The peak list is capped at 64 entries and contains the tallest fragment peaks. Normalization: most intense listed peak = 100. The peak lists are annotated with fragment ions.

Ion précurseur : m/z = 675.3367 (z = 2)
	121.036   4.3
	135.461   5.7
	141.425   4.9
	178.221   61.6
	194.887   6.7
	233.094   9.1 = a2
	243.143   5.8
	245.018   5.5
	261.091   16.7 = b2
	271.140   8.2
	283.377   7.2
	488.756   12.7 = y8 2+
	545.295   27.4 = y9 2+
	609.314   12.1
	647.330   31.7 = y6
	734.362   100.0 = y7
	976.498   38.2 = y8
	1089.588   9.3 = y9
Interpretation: EMIK(+114.04)SGMNVAR
Probability: 0.90
Theoretical neutral mass: 1348.6591 Da; Bond coverage: 4 of 10; Protein: Pyruvate kinase PKM (PKM, P14618); Precursor neutral mass: 1348.659 Da; Stretches of unproven order: E1-M2, G6-R11

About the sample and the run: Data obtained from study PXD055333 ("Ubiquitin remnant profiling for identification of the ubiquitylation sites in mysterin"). The sample derives from Homo sapiens. Experimental condition: strain: HEK293T; material: cells; genotype: mysterin ATPase mutant (K2426A/K2775A) overexpression; extract: K-ε-GG ubiquitin remnant peptide enrichment. The peptides come from proteins digested with trypsin. Run on Orbitrap Fusion Lumos, fragmented with HCD.